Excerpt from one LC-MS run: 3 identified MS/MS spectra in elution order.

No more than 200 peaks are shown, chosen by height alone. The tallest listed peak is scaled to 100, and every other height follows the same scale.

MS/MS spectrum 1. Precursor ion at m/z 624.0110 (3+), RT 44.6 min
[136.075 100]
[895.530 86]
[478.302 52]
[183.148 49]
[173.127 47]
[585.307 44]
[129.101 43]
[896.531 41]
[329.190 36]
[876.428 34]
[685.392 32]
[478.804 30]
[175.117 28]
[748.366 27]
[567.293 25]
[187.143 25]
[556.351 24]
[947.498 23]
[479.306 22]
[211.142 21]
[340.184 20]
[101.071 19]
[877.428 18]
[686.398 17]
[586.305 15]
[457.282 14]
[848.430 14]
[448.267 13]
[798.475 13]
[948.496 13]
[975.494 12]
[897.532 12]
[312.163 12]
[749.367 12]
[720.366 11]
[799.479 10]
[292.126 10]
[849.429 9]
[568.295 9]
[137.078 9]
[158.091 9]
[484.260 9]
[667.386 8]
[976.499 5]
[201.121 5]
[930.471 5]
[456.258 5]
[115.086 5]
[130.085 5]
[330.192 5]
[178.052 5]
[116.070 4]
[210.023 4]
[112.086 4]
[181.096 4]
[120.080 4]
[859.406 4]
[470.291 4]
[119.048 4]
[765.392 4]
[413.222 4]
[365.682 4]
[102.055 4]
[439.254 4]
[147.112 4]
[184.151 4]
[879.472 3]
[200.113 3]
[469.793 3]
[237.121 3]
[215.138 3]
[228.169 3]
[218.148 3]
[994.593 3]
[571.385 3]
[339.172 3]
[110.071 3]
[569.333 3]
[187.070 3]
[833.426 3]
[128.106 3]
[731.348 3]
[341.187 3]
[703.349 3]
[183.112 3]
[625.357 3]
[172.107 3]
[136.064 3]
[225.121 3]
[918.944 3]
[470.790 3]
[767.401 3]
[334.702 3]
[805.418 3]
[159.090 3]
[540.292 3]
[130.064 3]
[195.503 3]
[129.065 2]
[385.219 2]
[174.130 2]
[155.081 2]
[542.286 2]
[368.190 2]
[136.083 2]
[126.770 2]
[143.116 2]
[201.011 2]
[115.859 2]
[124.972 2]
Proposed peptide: (carb)-RVGGATYQVPIEVKPGR
Match confidence: 0.85
Alternatives: nothing close
Bonds covered: 13 of 16; Observed mass: 1869.011 Da
Assigned peaks: 101.07: immonium Q, 102.06: immonium E, 112.09: immonium R-NH3, 129.07: internal GA, 136.08: immonium Y, 137.08: immonium Y isotope, 155.08: internal PG, 158.09: y(1)-NH3, 175.12: y(1), 183.15: internal PI-CO, 184.15: internal PI-CO isotope, 200.11: b(1), 211.14: internal PI, 228.17: internal VK, 292.13: internal YQ, 312.16: y(3)-NH3, 329.19: y(3), 330.19: y(3) isotope, 339.17: b(3)-NH3, 340.18: internal PIE, 341.19: internal PIE isotope, 365.68: b(7)-H2O^2, 413.22: b(4), 439.25: internal VPIE, 448.27: y(8)^2, 457.28: y(4), 470.29: internal IEVK, 484.26: b(5), 556.35: y(5), 567.29: b(6)-H2O, 568.30: b(6)-H2O isotope, 585.31: b(6), 586.31: b(6) isotope, 667.39: y(6)-H2O, 685.39: y(6), 686.40: y(6) isotope, 731.35: b(7)-NH3, 748.37: b(7), 749.37: b(7) isotope, 798.48: y(7), 799.48: y(7) isotope, 848.43: a(8), 849.43: a(8) isotope, 859.41: b(8)-NH3, 876.43: b(8), 877.43: b(8) isotope, 895.53: y(8), 896.53: y(8) isotope, 897.53: y(8) 2nd isotope, 947.50: a(9), 948.50: a(9) isotope, 975.49: b(9), 976.50: b(9) isotope, 994.59: y(9)

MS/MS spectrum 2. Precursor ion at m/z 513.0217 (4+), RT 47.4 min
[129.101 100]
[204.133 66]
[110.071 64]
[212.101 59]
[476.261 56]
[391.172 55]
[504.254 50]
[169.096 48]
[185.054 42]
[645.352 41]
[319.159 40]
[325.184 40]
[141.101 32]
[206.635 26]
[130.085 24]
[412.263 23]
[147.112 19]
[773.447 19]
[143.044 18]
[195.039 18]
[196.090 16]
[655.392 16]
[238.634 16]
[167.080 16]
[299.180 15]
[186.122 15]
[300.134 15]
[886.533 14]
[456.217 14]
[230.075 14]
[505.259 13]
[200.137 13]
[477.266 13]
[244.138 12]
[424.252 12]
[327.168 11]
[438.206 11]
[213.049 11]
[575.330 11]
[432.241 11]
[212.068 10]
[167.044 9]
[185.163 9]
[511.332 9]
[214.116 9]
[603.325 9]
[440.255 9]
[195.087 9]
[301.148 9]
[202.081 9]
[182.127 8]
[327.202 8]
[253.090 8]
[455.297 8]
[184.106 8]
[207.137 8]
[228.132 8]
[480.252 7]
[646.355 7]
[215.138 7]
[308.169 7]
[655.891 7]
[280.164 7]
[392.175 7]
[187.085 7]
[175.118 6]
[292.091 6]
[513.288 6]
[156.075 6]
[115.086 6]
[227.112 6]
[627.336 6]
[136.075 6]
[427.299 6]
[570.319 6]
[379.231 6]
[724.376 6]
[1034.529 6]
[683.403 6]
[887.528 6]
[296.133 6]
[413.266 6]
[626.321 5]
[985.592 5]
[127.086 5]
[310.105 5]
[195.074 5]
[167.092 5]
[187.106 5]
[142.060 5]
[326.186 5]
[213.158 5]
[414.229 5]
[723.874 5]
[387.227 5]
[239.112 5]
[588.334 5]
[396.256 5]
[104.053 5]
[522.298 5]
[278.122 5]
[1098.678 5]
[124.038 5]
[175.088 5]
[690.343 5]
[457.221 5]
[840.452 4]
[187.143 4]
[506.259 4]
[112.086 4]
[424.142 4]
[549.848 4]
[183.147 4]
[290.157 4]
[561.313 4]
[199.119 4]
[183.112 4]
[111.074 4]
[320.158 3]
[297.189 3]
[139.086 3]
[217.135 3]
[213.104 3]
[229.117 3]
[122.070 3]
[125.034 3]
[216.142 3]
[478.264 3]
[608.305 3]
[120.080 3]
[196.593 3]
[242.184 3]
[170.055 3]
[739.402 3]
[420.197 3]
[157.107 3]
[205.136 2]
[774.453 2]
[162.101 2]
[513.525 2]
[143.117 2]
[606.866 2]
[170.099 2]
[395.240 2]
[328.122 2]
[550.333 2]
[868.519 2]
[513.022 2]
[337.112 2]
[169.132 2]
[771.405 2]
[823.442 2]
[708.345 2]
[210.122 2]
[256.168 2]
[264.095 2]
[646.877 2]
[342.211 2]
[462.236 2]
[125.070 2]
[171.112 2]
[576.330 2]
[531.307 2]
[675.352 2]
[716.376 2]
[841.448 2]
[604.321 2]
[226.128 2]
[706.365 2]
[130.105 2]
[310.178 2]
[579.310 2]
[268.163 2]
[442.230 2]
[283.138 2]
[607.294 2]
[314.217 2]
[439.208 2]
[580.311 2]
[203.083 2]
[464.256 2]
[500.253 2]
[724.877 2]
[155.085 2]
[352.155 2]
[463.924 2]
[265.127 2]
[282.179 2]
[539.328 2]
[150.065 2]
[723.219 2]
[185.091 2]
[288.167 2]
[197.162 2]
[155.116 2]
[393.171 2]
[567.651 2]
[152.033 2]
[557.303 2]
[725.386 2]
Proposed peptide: RSM(ox)IVPAMLGHTIAVHN(deam)GK
Match confidence: 0.99
Alternatives: nothing close
Bonds covered: 14 of 18; Observed mass: 2048.058 Da
Assigned peaks: 104.05: immonium M, 110.07: immonium H, 111.07: immonium H isotope, 112.09: immonium R-NH3, 129.10: y(1)-H2O, 130.09: y(1)-NH3, 130.11: y(1)-H2O isotope, 147.11: y(1), 186.12: y(2)-H2O, 187.09: b(3)-H2O^2, 187.11: y(2)-NH3, 196.09: b(3)^2, 196.59: b(3)^2 isotope, 204.13: y(2), 205.14: y(2) isotope, 226.13: b(2)-H2O, 227.11: b(2)-NH3, 244.14: b(2), 268.16: internal VPA, 278.12: internal GHT-H2O, 296.13: internal GHT, 300.13: internal PAM, 301.15: y(3)-H2O, 308.17: internal LGH, 319.16: y(3), 391.17: b(3), 392.18: b(3) isotope, 438.21: y(4)-H2O, 439.21: internal MLGH, 440.26: b(4)-CH4SO, 456.22: y(4), 457.22: y(4) isotope, 476.26: a(4), 477.27: a(4) isotope, 480.25: y(9)-H2O^2, 504.25: b(4), 505.26: b(4) isotope, 506.26: b(4) 2nd isotope, 513.02: precursor^4, 539.33: b(5)-CH4SO, 575.33: a(5), 576.33: a(5) isotope, 603.33: b(5), 607.29: internal PAMLGH, 626.32: y(6), 675.35: y(13)^2, 723.87: y(14)^2, 724.38: y(14)^2 isotope, 724.88: y(14)^2 2nd isotope, 725.39: y(14)^2 3rd isotope, 739.40: y(7), 771.41: b(7), 840.45: y(8), 841.45: y(8) isotope, 1034.53: y(10)

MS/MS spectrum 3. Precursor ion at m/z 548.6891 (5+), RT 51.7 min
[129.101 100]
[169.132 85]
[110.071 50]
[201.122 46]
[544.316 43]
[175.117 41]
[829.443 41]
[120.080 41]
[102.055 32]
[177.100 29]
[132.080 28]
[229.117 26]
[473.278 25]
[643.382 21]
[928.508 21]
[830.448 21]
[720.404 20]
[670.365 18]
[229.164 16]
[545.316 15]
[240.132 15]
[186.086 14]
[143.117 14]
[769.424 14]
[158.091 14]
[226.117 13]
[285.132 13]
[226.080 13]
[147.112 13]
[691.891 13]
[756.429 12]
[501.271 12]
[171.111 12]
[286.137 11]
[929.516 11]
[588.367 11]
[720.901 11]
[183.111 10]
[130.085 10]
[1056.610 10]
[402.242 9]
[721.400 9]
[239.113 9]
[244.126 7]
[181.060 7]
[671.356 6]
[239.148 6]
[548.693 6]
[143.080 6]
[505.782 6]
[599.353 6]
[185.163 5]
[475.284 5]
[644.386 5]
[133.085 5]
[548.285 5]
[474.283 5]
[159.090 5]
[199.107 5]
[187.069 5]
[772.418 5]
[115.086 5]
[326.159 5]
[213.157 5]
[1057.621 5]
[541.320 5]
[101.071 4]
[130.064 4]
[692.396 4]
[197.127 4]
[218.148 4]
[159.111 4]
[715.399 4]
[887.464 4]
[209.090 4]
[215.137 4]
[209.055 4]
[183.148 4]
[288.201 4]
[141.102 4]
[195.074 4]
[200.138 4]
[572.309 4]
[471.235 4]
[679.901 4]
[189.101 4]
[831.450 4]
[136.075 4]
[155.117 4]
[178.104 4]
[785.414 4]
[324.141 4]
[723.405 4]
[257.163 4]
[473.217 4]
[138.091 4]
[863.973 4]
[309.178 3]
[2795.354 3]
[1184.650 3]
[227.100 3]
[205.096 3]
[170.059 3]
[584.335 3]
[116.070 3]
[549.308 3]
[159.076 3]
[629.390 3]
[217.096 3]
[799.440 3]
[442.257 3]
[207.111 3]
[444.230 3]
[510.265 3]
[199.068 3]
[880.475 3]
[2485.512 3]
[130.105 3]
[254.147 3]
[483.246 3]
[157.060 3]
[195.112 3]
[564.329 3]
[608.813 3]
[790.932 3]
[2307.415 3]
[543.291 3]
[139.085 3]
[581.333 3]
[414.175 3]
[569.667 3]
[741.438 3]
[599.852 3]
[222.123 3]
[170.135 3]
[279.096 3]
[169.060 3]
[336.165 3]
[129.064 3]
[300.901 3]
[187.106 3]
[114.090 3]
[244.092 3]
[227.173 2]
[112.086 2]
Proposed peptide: VENPTHFSVEGIDKQKVGEVAANIR picked at isotope +2
Match confidence: 0.95
Alternatives: nothing close
Bonds covered: 14 of 24; Observed mass: 2738.409 Da (M+2 peak)
Assigned peaks: 101.07: immonium Q, 102.06: immonium E, 110.07: immonium H, 112.09: immonium R-NH3, 120.08: immonium F, 158.09: y(1)-NH3, 175.12: y(1), 201.12: a(2), 229.12: b(2), 286.14: internal VEG, 288.20: y(2), 336.17: internal PTH, 402.24: y(3), 473.28: y(4), 474.28: y(4) isotope, 544.32: y(5), 545.32: y(5) isotope, 548.29: precursor^5, 643.38: y(6), 644.39: y(6) isotope, 772.42: y(7), 790.93: y(15)-NH3^2, 799.44: y(15)^2, 829.44: y(8), 830.45: y(8) isotope, 831.45: y(8) 2nd isotope, 863.97: y(16)^2, 928.51: y(9), 929.52: y(9) isotope, 1056.61: y(10), 1057.62: y(10) isotope, 1184.65: y(11)

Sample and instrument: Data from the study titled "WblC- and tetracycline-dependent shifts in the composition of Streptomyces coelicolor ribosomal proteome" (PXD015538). This sample is of Streptomyces coelicolor A3(2) origin. Experimental condition: strain: A3(2); material: 70S ribosome fraction; genotype: wblC deletion mutant; treatment: tetracycline; dose: 0.25 µg/ml; time: 2 h. Proteolysis: trypsin. Run on Q Exactive, fragmented with HCD.